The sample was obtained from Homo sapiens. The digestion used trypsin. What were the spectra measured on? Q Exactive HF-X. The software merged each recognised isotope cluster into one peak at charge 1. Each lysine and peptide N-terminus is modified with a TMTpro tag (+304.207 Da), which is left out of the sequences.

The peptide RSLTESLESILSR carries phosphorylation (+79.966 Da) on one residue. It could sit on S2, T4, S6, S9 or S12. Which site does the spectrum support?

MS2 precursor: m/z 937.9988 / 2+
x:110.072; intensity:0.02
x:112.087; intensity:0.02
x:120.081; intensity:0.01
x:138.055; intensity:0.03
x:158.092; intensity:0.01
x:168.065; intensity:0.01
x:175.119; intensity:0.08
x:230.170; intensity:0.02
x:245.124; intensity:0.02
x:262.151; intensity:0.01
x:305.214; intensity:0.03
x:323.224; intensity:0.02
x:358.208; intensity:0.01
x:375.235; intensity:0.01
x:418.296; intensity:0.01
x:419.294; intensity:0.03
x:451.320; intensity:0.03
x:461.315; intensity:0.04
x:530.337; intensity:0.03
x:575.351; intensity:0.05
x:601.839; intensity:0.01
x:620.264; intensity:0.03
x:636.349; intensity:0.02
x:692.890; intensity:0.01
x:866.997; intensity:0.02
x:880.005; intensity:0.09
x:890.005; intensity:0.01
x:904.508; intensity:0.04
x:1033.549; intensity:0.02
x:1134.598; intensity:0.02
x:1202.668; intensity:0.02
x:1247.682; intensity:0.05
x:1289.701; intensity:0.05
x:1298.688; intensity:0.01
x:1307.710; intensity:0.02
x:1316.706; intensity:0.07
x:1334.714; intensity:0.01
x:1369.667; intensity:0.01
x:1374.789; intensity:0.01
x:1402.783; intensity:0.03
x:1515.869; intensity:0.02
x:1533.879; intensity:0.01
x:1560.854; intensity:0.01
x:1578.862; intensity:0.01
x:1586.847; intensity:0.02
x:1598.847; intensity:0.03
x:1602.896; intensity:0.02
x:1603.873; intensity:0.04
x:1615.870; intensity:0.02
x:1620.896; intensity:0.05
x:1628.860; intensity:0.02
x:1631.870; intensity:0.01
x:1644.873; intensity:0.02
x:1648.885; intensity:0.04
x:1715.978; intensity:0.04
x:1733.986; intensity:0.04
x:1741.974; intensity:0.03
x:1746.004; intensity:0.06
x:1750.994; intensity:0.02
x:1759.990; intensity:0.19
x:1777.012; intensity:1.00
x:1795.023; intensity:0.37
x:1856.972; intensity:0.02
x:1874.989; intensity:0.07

Checked against y10 at 1134.598 and y11 at 1247.682: S2 fits, no fit for T4. Checked against y8 at 904.508, y10 at 1134.598 and y11 at 1247.682: S2 fits, no fit for S6. S2, not S9, is consistent with y5 at 575.351, y8 at 904.508 and y11 at 1247.682. The site is S2, and the peptide is written RS(+79.97)LTESLESILSR.

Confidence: 99%
Peak assignments: 175.119 y1 | 262.151 y2 | 375.235 y3 | 575.351 y5 | 904.508 y8 | 1033.549 y9 | 1134.598 y10 | 1247.682 y11 | 461.315 b1 | 158.092 y1-17 | 245.124 y2-17 | 358.208 y3-17 | 1316.706 y12-98 | 530.337 b2-98 | 1202.668 b8-98 | 601.839 b8-98^2 | 1289.701 b9-98 | 1369.667 b9-18 | 1402.783 b10-98 | 1515.869 b11-98 | 1602.896 b12-98 | 1874.989 precursor | 112.087 imm(R-17) | 305.214 intact tag